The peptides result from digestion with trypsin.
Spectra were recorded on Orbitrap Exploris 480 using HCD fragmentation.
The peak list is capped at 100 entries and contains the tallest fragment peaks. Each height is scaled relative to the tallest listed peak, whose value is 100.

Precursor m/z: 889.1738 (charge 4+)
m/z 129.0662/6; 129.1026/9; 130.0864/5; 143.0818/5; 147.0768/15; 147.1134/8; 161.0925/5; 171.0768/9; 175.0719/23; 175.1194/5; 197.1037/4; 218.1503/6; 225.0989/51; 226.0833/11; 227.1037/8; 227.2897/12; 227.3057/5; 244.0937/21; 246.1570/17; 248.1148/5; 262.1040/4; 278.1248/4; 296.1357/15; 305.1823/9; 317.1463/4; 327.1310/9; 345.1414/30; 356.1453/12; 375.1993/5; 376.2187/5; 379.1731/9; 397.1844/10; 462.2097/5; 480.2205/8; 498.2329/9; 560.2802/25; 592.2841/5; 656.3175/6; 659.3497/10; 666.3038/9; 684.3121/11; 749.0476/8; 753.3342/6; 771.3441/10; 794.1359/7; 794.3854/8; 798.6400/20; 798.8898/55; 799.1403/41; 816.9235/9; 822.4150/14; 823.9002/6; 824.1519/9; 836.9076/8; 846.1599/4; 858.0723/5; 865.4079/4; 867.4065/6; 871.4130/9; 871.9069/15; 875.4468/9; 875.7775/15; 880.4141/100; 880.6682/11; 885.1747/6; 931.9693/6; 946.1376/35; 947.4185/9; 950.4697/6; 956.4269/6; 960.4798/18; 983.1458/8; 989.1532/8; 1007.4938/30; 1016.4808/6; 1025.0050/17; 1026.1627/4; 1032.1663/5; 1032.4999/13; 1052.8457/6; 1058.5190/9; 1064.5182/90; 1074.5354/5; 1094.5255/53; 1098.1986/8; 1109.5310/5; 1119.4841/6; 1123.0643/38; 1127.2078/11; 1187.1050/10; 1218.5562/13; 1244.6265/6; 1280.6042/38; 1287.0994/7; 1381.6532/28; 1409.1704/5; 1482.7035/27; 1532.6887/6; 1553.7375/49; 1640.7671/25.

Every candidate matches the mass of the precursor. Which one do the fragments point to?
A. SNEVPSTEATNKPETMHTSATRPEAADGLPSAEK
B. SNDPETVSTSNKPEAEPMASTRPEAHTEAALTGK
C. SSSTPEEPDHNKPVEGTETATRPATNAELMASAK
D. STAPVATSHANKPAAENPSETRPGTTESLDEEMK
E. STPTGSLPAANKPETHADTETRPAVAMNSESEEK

Final answer: C, SSSTPEEPDHNKPVEGTETATRPATNAELMASAK. b and y ions that find a matching peak: 2 for A, 2 for B, 23 for C, 3 for D and 2 for E.

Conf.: 0.99
Fragment matches: 129.1026: y1-18, 130.0864: y1-17, 147.0768: a2, 147.1134: y1, 175.0719: b2, 218.1503: y2, 244.0937: b3-18, 262.1040: b3, 305.1823: y3, 345.1414: b4-18, 356.1453: internal-PEE, 375.1993: y7(2+), 376.2187: y4, 592.2841: internal-PDHNK, 749.0476: y22(3+), 816.9235: y16(2+), 823.9002: y31(4+), 824.1519: y31(4+)+i, 875.4468: y25(3+), 875.7775: y25(3+)+i, 931.9693: y18(2+), 946.1376: y27(3+), 960.4798: y19(2+), 989.1532: y28(3+), 1016.4808: b29(3+), 1025.0050: y20(2+), 1032.1663: y29(3+), 1032.4999: y29(3+)+i, 1064.5182: y30(3+), 1074.5354: y21(2+), 1098.1986: y31(3+), 1123.0643: y22(2+), 1127.2078: y32(3+), 1187.1050: y23(2+)